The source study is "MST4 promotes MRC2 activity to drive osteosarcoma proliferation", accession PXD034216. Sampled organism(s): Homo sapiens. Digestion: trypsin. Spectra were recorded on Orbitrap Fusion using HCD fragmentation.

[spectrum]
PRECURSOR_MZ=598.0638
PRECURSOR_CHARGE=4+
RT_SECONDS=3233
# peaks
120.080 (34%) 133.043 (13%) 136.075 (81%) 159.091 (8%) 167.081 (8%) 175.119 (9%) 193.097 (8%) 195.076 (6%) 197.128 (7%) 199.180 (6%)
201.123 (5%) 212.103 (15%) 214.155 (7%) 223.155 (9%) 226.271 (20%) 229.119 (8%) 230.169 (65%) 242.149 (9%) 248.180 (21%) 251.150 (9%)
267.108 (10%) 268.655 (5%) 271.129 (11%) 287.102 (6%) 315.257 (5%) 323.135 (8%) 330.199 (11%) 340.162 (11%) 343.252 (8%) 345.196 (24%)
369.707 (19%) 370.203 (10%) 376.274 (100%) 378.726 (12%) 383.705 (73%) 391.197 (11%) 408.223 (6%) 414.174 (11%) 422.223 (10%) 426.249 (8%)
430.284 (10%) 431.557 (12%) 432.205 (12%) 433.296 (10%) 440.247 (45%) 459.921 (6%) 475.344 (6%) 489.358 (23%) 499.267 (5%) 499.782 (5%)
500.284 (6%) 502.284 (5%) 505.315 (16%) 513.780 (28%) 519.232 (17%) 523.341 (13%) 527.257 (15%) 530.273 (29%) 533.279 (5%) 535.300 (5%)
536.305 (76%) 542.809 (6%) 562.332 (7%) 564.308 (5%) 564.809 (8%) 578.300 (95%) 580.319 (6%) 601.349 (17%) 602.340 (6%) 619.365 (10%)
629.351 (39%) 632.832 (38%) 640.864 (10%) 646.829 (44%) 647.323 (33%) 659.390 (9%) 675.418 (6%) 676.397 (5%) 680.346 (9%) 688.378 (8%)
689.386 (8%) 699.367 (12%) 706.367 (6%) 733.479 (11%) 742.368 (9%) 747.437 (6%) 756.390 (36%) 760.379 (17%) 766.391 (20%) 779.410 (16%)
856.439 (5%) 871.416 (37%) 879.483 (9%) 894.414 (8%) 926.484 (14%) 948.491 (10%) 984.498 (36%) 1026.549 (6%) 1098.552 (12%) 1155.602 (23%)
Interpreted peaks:
376.274 y(1) +K[+229.1629]
536.305 y(2) +C[+57.0215]
268.655 y(2)^2
699.367 y(3) +Y
756.390 y(4) +G
871.416 y(5) +N[+0.9840]
984.498 y(6) +L
345.196 b(1) +[+229.1629]-D
530.273 b(3) +GQ
629.351 b(4) +V
383.705 b(5)^2 +H
879.483 b(6) +L
440.247 b(6)^2
1026.549 b(7) +F
513.780 b(7)^2
1155.602 b(8) +E
578.300 b(8)^2
646.829 b(9)^2 +H
431.557 b(9)^3
502.284 a(3)
601.349 a(4)
201.123 int LN[+0.9840]-28
223.155 int HL-28
229.119 int LN[+0.9840]
251.150 int HL
267.108 int EH
414.174 int FEH
527.257 int HLFE
120.080 imm(F)
133.043 imm(C(cam))
136.075 imm(Y)
230.169 whole tag
Peptide matches:
1. [+229.1629]-DGQVHLFEHILN[+0.9840]GYC[+57.0215]K[+229.1629]	0.99
Mods: a TMT 6/10/11-plex tag on the N-terminus, deamidation on N12, carbamidomethylation on C15 and a TMT 6/10/11-plex tag on K16 | Theoretical neutral mass: 2388.2302 Da | Precursor mass error: -1.7 ppm | Share of listed intensity explained: 59% | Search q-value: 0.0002 | From protein: WD repeat-containing protein 43 (WDR43, Q15061) | Species: Homo sapiens